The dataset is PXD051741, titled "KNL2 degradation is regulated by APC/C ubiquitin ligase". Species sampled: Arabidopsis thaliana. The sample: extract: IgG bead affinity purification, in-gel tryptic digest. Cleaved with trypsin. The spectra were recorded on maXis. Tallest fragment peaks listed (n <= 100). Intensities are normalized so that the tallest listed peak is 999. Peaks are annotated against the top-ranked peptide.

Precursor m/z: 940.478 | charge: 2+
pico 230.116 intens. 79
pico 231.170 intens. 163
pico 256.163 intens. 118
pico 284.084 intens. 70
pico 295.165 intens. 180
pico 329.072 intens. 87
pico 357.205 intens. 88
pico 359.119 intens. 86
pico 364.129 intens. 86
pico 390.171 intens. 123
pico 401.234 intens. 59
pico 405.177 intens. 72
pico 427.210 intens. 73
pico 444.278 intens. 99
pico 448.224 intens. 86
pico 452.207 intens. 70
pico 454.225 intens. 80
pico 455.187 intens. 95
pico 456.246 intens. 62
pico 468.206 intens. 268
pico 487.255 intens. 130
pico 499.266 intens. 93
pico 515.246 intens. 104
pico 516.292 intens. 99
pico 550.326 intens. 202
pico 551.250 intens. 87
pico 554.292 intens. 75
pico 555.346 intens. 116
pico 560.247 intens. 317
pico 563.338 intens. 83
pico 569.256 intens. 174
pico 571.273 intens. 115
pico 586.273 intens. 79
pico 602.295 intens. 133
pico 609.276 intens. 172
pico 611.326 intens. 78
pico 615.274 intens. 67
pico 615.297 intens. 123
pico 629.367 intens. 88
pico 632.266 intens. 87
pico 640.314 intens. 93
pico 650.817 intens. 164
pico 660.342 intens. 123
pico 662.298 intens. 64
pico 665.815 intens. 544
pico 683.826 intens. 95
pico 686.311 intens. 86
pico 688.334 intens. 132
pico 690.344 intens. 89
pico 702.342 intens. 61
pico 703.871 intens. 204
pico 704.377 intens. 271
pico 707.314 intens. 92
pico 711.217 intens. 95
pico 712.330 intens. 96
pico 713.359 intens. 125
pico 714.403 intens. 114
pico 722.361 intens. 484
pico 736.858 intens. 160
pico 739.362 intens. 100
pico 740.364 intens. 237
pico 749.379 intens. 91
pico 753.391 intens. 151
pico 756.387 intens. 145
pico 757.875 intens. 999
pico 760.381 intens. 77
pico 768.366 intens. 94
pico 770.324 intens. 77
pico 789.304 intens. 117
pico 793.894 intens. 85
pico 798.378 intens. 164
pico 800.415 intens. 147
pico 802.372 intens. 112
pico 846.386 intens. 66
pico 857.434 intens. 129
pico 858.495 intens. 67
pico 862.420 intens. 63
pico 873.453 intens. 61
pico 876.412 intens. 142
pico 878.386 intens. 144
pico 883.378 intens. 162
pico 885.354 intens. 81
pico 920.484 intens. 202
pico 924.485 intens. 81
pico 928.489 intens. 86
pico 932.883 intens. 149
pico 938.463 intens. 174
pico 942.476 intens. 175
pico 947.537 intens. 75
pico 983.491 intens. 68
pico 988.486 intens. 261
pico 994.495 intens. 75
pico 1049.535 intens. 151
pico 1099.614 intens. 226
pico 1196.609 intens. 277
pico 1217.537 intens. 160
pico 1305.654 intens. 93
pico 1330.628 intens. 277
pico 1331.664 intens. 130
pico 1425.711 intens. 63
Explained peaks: y2 +LY 295.165 | y5 +IAA 550.326 | b5 515.246 | b8 +AGL 756.387 | b12 1217.537 | b13 +I 1330.628 | b6-NH3 569.256 | b8-NH3 739.362 | b14-H2O 1425.711
Peptide: TLADNAGLNAM(ox)EIIAALY
Posterior probability: 90%
Formula: C82H134N20O28S
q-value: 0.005
Protein's organism: Arabidopsis thaliana
Order not shown by the fragments: T1-N5, A6-L8, N9-E12, I14-A16, L17-Y18